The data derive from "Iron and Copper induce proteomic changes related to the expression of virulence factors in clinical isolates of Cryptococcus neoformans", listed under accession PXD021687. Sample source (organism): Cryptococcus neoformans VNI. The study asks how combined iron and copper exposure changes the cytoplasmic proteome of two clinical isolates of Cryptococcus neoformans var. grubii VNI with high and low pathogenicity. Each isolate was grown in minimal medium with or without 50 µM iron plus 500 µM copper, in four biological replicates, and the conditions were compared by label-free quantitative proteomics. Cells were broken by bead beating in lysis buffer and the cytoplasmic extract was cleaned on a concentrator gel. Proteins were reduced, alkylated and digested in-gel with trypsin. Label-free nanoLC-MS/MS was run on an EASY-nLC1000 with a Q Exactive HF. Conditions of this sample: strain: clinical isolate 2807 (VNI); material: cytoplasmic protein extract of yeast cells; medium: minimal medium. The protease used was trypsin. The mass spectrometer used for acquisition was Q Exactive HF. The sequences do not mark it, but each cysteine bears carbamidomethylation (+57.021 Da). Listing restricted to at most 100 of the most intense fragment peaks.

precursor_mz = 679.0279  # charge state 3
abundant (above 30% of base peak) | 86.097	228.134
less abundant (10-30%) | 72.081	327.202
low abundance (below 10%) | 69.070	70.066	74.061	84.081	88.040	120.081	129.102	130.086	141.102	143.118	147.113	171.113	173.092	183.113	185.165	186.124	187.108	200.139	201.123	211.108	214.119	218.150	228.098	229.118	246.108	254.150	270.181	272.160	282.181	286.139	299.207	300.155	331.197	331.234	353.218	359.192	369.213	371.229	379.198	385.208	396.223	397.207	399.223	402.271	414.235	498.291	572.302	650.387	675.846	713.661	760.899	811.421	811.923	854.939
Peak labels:
y1 +K 147.11
y1 2+ 74.06
y2 +A 218.15
y3 +L 331.23
y4 +A 402.27
y6 +FT 650.39
y12 2+ 675.85
y14 2+ +GI 760.90
y15 2+ +T 811.42
y16 2+ +S 854.94
b2 +IN 228.13
b3 +V 327.20
b4 +S 414.24
b6 +TG 572.30
y1-H2O 129.10
y1-NH3 130.09
y2-NH3 201.12
b2-NH3 211.11
b4-H2O 396.22
b4-NH3 397.21
a2 200.14
a3 299.21
int GI-CO 143.12
int GI 171.11
int TA 173.09
int NV-CO 186.12
int VS 187.11
int NV 214.12
int STG-H2O 228.10
int LD 229.12
int STG 246.11
int TGI-H2O 254.15
int TGI 272.16
int STGI 359.19
V immonium 72.08
K-NH3 immonium 84.08
L/I immonium 86.10
D immonium 88.04
F immonium 120.08
y15 2+ iso1 811.92
Top candidate: INVSTGIGFLDHMFTALAK
Probability: 99%
Formula: C93H147N23O26S
Mass error: +0.5 ppm
Share of listed intensity explained: 89%
Cleavages seen: 11 of 18
Source protein: Imidazoleglycerol-phosphate dehydratase (CNAG_05509, J9W404)
Protein positions: 34-52